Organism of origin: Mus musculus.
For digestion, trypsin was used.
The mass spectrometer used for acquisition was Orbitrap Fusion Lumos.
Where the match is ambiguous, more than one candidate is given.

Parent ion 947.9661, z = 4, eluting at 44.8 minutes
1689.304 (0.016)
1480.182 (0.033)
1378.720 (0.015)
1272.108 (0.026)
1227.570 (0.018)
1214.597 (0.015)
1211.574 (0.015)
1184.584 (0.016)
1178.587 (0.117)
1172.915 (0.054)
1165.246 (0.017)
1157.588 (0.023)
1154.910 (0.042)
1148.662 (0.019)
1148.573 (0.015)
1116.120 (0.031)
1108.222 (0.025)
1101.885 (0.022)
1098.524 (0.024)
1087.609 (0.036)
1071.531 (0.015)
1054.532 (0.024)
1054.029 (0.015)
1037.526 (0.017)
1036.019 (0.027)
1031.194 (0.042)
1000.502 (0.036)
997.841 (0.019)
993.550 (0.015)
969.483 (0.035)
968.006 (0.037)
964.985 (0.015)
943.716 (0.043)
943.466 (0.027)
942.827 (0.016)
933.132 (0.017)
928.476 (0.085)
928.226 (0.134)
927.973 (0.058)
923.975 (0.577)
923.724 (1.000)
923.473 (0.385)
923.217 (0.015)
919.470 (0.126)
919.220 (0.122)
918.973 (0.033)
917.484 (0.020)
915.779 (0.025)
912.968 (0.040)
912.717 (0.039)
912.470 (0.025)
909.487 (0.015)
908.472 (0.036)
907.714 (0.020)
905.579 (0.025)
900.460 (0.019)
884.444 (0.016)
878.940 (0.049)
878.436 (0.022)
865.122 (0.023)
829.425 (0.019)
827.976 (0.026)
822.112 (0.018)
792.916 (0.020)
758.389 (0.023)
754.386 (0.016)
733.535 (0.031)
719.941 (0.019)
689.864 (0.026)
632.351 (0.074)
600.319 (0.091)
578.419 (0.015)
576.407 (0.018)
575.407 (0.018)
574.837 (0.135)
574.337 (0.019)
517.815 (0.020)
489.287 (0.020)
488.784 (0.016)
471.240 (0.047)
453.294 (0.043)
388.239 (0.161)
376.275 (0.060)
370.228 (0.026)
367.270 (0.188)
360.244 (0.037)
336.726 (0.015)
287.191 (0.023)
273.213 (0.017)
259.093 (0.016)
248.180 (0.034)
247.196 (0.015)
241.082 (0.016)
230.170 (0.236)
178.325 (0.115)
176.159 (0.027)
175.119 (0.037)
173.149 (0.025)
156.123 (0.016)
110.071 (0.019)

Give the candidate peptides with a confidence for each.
{"(tmt)-GTPDTGAAS(ph)EEK(tmt)GDTAAALEDDNEGDK(tmt)K(tmt)": "99%"}

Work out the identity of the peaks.
y1 +K(tmt) = 376.275; y2 +K(tmt) = 733.535; y2(2+) = 367.270; y4 +GD = 905.579; y4(2+) = 453.294; y5(2+) +E = 517.815; y6 +N = 1148.662; y6(2+) = 574.837; y7(2+) +D = 632.351; y8 +D = 1378.720; y8(2+) = 689.864; y9(2+) +E = 754.386; y13(2+) = 917.484; y14(2+) +T = 968.006; y16(2+) +GD = 1054.029; y17(3+) +K(tmt) = 822.112; y18(3+) +E = 865.122; b1 +(tmt)-G = 287.191; b2 +T = 388.239; b4 +PD = 600.319; b6 +TG = 758.389; b7 +A = 829.425; b8 +A = 900.460; y13-H2O(2+) = 908.472; b2-H2O = 370.228; b9-H3PO4 = 969.483; b10-H3PO4 = 1098.524; b11-H3PO4 = 1227.570; b12-H3PO4(2+) = 792.916; b14-H3PO4(2+) = 878.940; b16-H3PO4(2+) = 964.985; b17-H3PO4(2+) = 1000.502; b18-H3PO4(2+) = 1036.019; b21-H3PO4(2+) = 1214.597; b22-H3PO4(2+) = 1272.108; a2 = 360.244; p-H3PO4(4+) = 923.473; p-H2O(4+) = 943.466; p-NH3(4+) = 943.716; tag ion = 230.170; p-H3PO4(4+) isotope = 923.724; p-H3PO4(4+) 2nd isotope = 923.975; y16(2+) isotope = 1054.532

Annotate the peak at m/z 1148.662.
You are looking at y6 at m/z 1148.662, which corresponds to the last 6 residues (NEGDKK), charge 1+.